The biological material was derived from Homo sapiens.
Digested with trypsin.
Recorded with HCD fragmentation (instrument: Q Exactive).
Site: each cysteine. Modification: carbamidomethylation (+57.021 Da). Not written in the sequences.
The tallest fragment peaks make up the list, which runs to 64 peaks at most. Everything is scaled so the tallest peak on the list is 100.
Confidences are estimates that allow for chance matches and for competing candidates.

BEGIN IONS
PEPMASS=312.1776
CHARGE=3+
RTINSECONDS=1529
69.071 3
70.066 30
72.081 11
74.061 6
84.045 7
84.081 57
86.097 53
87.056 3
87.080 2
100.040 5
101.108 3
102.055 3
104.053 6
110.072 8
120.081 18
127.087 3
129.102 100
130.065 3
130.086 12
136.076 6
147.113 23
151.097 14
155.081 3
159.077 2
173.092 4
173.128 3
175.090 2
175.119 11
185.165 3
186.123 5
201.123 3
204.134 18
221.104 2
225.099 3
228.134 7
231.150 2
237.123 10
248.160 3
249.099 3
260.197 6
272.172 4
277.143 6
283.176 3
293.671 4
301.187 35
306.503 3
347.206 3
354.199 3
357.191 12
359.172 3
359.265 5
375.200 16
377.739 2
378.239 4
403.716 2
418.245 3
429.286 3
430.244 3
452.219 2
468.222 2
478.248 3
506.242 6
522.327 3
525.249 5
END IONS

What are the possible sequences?
1. [Acetyl]-GKFMKPGK - 0.99

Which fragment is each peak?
{"y1-H2O": 129.102, "immonium K-NH3": 84.081, "y3": 301.187, "immonium P": 70.066, "y1": 147.113, "y2": 204.134, "immonium F": 120.081, "b3": 375.200, "y3²⁺": 151.097, "b3-H2O": 357.191, "y1-NH3": 130.086, "b2": 228.134, "b4": 506.242, "y1²⁺": 74.061, "immonium M": 104.053, "y2-H2O": 186.123, "b1": 100.040, "y6²⁺": 354.199, "a4": 478.248, "y7²⁺": 418.245, "immonium K": 101.108, "y3-H2O": 283.176, "a3": 347.206, "y4": 429.286, "precursor-NH3³⁺": 306.503}

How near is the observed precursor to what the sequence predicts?
The calculated value is m/z 312.1775, and the resulting error is +0.4 ppm.

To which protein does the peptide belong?
Large ribosomal subunit protein eL27 (RPL27, P61353), residues 2 to 9.

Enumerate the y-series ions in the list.
y1, y2, y3, y4, y6 and y7.